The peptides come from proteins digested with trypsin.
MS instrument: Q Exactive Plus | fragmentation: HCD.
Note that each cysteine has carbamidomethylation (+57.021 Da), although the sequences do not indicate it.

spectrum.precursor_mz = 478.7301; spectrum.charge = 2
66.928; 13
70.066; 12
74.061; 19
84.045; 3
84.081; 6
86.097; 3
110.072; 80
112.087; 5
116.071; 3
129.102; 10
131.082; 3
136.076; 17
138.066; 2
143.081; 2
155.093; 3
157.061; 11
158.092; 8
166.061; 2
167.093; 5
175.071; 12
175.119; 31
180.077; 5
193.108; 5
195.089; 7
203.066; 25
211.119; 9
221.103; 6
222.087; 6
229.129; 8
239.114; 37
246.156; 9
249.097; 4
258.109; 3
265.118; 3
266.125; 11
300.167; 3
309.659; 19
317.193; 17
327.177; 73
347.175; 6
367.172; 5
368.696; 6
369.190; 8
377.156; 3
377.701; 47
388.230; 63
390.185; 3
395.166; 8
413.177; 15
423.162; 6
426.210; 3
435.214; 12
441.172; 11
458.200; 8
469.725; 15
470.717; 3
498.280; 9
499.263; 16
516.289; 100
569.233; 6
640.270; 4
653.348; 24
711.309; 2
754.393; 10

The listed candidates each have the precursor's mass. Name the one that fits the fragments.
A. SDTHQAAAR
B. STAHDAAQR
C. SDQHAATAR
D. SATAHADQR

SDTHQAAAR (A).

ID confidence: 99%
Annotated peaks: 516.29 = y5, 110.07 = imm(H), 327.18 = y6^2, 388.23 = y4, 377.70 = y7^2, 239.11 = internal-TH, 175.12 = y1, 203.07 = b2, 653.35 = y6, 74.06 = imm(T), 317.19 = y3, 499.26 = y5-NH3, 469.73 = precursor-H2O^2, 413.18 = a4, 175.07 = a2, 435.21 = y8^2, 441.17 = b4, 266.13 = internal-HQ, 754.39 = y7, 211.12 = internal-TH-CO, 246.16 = y2, 369.19 = y7-NH3^2, 158.09 = y1-NH3, 229.13 = y2-NH3, 569.23 = b5, 423.16 = b4-H2O, 368.70 = y7-H2O^2, 221.10 = internal-TH-H2O, 112.09 = imm(R-NH3), 367.17 = internal-THQ, 640.27 = b6, 426.21 = y8-H2O^2, 300.17 = y3-NH3, 84.05 = imm(Q-NH3), 143.08 = internal-AA, 711.31 = b7